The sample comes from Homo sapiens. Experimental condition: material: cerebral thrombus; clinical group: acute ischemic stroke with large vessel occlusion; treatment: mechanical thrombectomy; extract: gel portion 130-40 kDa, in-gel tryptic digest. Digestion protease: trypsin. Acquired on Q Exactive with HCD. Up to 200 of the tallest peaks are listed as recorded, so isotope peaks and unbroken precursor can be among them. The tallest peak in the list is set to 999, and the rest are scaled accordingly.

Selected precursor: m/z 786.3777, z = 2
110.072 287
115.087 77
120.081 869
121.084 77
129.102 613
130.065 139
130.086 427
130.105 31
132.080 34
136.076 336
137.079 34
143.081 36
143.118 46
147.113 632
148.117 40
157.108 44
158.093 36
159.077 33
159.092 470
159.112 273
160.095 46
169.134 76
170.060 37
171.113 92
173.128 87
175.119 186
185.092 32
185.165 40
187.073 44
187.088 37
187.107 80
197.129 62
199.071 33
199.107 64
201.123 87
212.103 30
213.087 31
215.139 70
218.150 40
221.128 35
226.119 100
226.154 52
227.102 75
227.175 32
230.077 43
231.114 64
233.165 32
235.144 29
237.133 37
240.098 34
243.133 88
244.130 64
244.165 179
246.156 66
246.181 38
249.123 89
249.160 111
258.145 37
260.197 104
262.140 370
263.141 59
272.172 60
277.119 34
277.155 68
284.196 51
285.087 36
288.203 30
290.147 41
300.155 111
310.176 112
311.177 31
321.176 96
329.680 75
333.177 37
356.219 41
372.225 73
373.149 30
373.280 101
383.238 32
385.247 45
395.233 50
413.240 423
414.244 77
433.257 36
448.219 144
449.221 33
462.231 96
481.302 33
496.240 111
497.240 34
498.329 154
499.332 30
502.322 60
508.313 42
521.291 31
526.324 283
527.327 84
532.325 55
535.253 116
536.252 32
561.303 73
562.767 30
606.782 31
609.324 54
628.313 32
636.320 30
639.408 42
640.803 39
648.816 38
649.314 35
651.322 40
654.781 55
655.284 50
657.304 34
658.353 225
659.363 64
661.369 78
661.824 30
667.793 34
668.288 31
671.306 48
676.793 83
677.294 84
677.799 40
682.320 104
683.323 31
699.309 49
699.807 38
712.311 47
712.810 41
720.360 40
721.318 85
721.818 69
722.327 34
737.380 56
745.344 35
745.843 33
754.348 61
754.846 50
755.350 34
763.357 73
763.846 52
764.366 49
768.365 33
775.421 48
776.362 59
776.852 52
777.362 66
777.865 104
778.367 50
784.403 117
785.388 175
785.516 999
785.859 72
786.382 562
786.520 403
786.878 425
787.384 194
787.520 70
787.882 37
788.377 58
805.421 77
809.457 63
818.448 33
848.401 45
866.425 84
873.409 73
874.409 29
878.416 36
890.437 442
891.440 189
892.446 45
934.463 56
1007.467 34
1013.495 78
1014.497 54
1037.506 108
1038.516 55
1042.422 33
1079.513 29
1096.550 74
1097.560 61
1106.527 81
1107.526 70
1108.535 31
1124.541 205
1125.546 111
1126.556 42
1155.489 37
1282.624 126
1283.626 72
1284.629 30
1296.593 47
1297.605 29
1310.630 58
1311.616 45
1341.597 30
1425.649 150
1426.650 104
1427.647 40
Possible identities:
1) RIYVENDFSWDK, probability 99%
Elemental formula: C72H102N18O22; Precursor error: -0.5 ppm; Share of listed intensity explained: 44%; Cleavages seen: 8 of 11; From protein: Integrin alpha-IIb (ITGA2B, P08514); Location: 184-195; Taxon: Homo sapiens; Order taken from the database: R1-Y3, N6-D7
Annotated peaks: 120.081: imm F; 121.084: imm F 13C; 129.102: y1-H2O; 130.086: y1-NH3; 130.105: y1-H2O 13C; 136.076: imm Y; 137.079: imm Y 13C; 147.113: y1; 148.117: y1 13C; 159.092: imm W; 160.095: imm W 13C; 230.077: internal-ND; 235.144: internal-YV-CO; 244.130: y2-H2O; 249.160: internal-IY-CO; 262.140: y2; 263.141: internal-YV; 277.155: internal-IY; 433.257: b3; 448.219: y3; 449.221: y3 13C; 532.325: b4; 535.253: y4; 536.252: y4 13C; 562.767: b9 2+; 661.369: b5; 682.320: y5; 683.323: y5 13C; 777.865: precursor-NH3 2+; 778.367: precursor-NH3 2+ 13C; 786.382: precursor 2+; 786.878: precursor 2+ 13C; 787.384: precursor 2+ 13C2; 787.882: precursor 2+ 13C3; 873.409: b7-NH3; 874.409: b7-NH3 13C; 890.437: b7; 891.440: b7 13C; 892.446: b7 13C2; 1037.506: b8; 1038.516: b8 13C; 1096.550: a9; 1097.560: a9 13C; 1106.527: b9-H2O; 1107.526: b9-H2O 13C; 1108.535: b9-H2O 13C2; 1124.541: b9; 1125.546: b9 13C; 1126.556: b9 13C2; 1282.624: a10; 1283.626: a10 13C; 1284.629: a10 13C2; 1310.630: b10; 1425.649: b11; 1426.650: b11 13C; 1427.647: b11 13C2